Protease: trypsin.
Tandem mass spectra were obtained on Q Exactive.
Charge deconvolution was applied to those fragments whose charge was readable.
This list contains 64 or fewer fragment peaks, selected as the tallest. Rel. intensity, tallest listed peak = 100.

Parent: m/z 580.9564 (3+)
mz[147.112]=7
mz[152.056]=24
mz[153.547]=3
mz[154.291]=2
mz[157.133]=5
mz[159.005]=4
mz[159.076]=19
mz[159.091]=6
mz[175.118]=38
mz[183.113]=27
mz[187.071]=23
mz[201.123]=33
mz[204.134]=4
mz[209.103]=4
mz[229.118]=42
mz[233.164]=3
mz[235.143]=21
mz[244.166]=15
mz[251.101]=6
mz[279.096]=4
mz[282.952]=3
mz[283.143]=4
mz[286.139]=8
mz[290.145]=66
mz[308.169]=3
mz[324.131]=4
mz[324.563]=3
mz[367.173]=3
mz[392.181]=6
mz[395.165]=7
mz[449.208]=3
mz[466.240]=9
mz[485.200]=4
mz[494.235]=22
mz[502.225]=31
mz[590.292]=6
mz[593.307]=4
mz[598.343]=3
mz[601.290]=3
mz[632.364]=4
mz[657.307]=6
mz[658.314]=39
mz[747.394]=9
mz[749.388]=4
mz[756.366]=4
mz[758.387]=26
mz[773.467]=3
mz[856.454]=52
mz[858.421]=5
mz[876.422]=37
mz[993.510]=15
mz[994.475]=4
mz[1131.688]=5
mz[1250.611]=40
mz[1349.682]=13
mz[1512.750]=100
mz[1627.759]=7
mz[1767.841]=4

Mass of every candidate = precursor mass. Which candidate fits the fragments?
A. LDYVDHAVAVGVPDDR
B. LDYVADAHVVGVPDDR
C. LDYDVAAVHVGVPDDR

B = LDYVADAHVVGVPDDR. Looking at matched b and y ions, we get 11 for A, 14 for B and 11 for C.

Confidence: almost certain
Annotation: y1+ = 175.118, y2+ = 290.145, y4+ = 502.225, y5+ = 601.290, y6+ = 658.314, y8+ = 856.454, y9+ = 993.510, y11++ = 590.292, y12+ = 1250.611, y13+ = 1349.682, y14+ = 1512.750, y15+ = 1627.759, b2+ = 229.118, b3+ = 392.181, y4-NH3+ = 485.200, a2+ = 201.123, int. AD-CO = 159.076, int. AD = 187.071, int. AH = 209.103, int. DY-CO = 251.101, int. DY = 279.096, int. VAD = 286.139, int. AHV = 308.169, int. DAH = 324.131, int. ADAH = 395.165